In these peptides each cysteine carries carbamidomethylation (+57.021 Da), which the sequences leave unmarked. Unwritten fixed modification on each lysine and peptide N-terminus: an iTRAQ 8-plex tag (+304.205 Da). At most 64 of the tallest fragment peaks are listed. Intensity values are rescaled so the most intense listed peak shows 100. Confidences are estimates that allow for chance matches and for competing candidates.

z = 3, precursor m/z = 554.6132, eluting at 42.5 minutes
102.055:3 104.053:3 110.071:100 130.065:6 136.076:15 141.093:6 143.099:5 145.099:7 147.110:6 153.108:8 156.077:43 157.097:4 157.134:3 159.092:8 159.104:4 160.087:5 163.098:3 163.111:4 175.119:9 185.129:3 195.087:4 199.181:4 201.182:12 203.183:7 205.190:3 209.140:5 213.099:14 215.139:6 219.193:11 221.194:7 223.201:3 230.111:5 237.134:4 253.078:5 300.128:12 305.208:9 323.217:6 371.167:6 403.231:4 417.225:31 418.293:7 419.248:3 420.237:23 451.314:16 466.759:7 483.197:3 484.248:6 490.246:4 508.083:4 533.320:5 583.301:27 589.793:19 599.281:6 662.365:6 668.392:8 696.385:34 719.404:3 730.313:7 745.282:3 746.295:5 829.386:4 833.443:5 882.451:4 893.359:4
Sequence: DYIHVMDLASGH (prob. 0.99)
Molecular formula: C66[13C]7H112N19[15N]O22S
Calculated mass: 1660.8186 Da
Precursor mass error: -0.5 ppm
Matched intensity: 64%
Bonds covered: 11 of 11
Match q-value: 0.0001
Source protein: UDP-glucose 4-epimerase (C7M84_014455, A0A423STC5)
Peptide ends: one end was not made by the enzyme
Labelled peaks:
102.055 3 none
104.053 3 imm(M)
110.071 100 imm(H)
130.065 6 none
136.076 15 imm(Y)
141.093 6 none
143.099 5 none
145.099 7 none
147.110 6 none
153.108 8 none
156.077 43 y1
157.097 4 none
157.134 3 internal LA-CO
159.092 8 none
159.104 4 none
160.087 5 none
163.098 3 none
163.111 4 none
175.119 9 none
185.129 3 internal LA
195.087 4 y2-H2O
199.181 4 none
201.182 12 none
203.183 7 none
205.190 3 none
209.140 5 internal HV-CO
213.099 14 y2
215.139 6 none
219.193 11 none
221.194 7 none
223.201 3 none
230.111 5 none
237.134 4 internal HV
253.078 5 none
300.128 12 y3
305.208 9 none
323.217 6 none
371.167 6 y4
403.231 4 none
417.225 31 b4++
418.293 7 none
419.248 3 none
420.237 23 b1
451.314 16 none
466.759 7 b5++
483.197 3 internal HVMD
484.248 6 y5
490.246 4 none
508.083 4 none
533.320 5 none
583.301 27 b2
589.793 19 b7++
599.281 6 y6
662.365 6 none
668.392 8 a3
696.385 34 b3
719.404 3 none
730.313 7 y7
745.282 3 none
746.295 5 none
829.386 4 y8
833.443 5 b4
882.451 4 none
893.359 4 none

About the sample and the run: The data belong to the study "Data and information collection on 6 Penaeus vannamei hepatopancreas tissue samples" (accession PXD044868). Taxon: Penaeus vannamei. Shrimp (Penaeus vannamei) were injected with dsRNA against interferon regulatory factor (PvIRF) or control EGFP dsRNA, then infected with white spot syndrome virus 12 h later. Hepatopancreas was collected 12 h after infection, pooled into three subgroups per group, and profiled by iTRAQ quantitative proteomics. Sample conditions: material: hepatopancreas; treatment: white spot syndrome virus infection; time: 12 h post infection. Digest: trypsin. MS instrument: Q Exactive HF.